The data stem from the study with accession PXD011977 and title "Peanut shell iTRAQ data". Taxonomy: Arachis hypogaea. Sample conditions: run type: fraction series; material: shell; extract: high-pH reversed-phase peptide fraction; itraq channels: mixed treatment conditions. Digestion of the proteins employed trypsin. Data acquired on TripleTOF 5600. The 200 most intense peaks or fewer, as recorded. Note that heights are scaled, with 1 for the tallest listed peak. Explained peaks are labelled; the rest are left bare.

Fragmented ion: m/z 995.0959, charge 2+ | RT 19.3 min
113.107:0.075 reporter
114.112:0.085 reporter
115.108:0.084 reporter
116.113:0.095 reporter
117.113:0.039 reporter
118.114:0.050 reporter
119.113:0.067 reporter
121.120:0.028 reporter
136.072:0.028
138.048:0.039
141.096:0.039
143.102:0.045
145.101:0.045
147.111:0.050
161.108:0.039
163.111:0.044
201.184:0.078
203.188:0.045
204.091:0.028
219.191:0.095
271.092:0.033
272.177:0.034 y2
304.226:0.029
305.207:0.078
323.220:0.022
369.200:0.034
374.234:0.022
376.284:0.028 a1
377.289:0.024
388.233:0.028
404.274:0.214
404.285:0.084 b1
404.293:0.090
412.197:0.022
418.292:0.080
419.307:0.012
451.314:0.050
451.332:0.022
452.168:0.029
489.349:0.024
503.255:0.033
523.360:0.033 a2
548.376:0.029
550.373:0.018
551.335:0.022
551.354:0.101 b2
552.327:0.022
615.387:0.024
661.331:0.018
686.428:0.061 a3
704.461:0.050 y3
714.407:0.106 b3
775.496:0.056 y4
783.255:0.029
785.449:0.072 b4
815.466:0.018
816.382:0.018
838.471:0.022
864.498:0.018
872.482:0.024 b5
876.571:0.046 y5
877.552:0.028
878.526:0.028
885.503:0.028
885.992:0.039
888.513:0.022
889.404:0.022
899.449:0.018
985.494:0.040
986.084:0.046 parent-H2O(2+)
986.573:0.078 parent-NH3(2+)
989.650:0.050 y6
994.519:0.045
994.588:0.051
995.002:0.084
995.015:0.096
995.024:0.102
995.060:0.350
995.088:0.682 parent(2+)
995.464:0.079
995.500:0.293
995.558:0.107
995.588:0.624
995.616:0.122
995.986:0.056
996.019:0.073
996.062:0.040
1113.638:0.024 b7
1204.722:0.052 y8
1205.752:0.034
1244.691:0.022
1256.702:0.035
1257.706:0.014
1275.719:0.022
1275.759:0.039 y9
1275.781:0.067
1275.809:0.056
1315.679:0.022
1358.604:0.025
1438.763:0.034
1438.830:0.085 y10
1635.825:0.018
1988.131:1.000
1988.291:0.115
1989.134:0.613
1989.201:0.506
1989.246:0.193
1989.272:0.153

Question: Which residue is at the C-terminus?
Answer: It is arginine (R).

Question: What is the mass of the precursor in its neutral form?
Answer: The m/z less the proton mass (1.00728), all multiplied by 2, is 1988.177 Da.

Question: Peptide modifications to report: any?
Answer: Yes, it bears an iTRAQ 8-plex tag on the N-terminus and an iTRAQ 8-plex tag on K10.

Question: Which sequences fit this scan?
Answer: [+304.2054]-VFYASQLTAK[+304.2054]PR, probability 99%